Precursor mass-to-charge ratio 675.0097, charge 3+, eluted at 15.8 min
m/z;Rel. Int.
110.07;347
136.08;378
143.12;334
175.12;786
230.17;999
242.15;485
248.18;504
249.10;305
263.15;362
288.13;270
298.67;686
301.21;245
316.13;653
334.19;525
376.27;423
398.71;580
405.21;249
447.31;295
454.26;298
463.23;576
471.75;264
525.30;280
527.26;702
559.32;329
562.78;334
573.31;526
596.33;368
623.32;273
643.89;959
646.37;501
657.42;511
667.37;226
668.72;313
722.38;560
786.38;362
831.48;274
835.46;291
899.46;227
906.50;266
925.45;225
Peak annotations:
175.12 y1 +R
623.32 y5
786.38 y6 +Y
899.46 y7 +L
454.26 b2 +[TMT6plex]-SH
525.30 b3 +A
263.15 b3(2+)
596.33 b4 +A
298.67 b4(2+)
667.37 b5 +A
334.19 b5(2+)
398.71 b6(2+) +E
925.45 b7 +E
463.23 b7(2+)
527.26 b8(2+) +Q
562.78 b9(2+) +A
559.32 y5-CH4SO
722.38 y6-CH4SO
835.46 y7-CH4SO
906.50 y8-CH4SO
110.07 imm. H
136.08 imm. Y
230.17 whole tag
Interpretation: [TMT6plex]-SHAAAEEQALYSTM[Oxidation]LR
Confidence: confident, 99%
Elemental formula: C83[13C]4H140N23[15N]O29S | Mass error: +1.5 ppm | Bond coverage: 11 of 15 | Precursor neutral mass: 2022.007 Da | Residues whose order the peaks leave open: S1-H2, S12-L15

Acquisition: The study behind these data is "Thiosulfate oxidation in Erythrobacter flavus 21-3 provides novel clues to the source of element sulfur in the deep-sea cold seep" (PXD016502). Organism: Qipengyuania flava. The digestion used trypsin. The peptide ions were fragmented by HCD; the mass spectrometer was Q Exactive Plus.